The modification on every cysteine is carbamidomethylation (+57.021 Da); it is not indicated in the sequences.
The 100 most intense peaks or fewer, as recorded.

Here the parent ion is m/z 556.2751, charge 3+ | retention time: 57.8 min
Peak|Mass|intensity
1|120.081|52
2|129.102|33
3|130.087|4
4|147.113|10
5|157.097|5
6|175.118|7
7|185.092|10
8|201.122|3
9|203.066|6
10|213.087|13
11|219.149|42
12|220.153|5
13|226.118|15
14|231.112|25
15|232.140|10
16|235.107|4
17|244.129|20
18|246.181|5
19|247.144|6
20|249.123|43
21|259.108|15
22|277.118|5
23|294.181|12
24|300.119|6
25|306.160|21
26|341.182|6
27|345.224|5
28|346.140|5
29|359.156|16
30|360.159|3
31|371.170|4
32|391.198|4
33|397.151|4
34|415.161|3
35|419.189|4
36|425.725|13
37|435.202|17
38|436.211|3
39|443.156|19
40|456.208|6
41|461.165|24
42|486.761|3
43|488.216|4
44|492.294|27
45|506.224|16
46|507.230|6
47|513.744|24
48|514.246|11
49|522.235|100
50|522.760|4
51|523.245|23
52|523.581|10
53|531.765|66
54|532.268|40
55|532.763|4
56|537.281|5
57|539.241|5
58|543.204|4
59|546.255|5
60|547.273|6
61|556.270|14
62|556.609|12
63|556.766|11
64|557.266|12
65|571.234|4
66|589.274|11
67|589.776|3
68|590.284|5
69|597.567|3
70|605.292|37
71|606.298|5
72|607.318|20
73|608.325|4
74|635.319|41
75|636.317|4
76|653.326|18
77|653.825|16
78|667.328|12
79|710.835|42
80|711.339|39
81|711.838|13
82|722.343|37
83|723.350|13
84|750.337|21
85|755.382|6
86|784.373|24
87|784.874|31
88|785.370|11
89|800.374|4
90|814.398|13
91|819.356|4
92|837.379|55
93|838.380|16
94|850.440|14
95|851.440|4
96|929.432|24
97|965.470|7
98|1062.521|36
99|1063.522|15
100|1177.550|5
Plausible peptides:
1. VFDKDPDKDDFLGR, probability 99%
Modifications: none
Formula: C74H111N19O25
Protein: Extended synaptotagmin-1 (ESYT1, Q9BSJ8)
Residues: 402-415
Species: Homo sapiens
Precursor neutral mass: 1665.803 Da
Residues whose order the peaks leave open: none
Annotation: 522.24: b9-NH3^2, 531.77: y9^2, 120.08: immonium F, 710.84: y12^2, 219.15: a2, 532.27: y9^2 iso1, 711.34: y12^2 iso1, 605.29: b5, 722.34: y6, 1062.52: y9, 784.87: y13^2 iso1, 492.29: y4, 784.37: y13^2, 523.25: y9-NH3^2, 607.32: y5, 244.13: internal DK, 653.33: y11^2, 653.83: y11^2 iso1, 506.22: internal FDKD, 359.16: internal DKD, 1063.52: y9 iso1, 556.27: p^3, 850.44: y7, 425.73: y7^2, 723.35: y6 iso1, 711.84: y12^2 iso2, 213.09: internal DP, 556.61: p^3 iso1, 589.27: y10^2, 785.37: y13^2 iso2, 185.09: internal DP-CO, 232.14: y2, 175.12: y1, 965.47: y8, 456.21: internal DKDP, 341.18: internal KDP, 247.14: b2, 507.23: internal FDKD iso1, 606.30: b5 iso1, 345.22: y3, 1177.55: y10, 220.15: a2 iso1, 522.76: y9-H2O^2, 851.44: y7 iso1, 608.33: y5 iso1, 571.23: internal PDKDD, 391.20: internal FDK, 589.78: y10^2 iso1, 360.16: internal DKD iso1

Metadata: Taxonomy: Homo sapiens. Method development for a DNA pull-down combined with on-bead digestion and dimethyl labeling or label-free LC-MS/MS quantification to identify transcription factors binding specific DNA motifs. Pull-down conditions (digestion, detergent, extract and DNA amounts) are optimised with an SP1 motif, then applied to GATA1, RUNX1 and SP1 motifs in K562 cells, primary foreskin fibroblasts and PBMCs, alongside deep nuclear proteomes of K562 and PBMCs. The sample: material: peripheral blood mononuclear cell nuclear extract; treatment: none (nuclear proteome); extract: nuclear extract, FASP digest; method: label-free, SAX fractionation; fraction: SAX pH 4. Fragmentation type: HCD.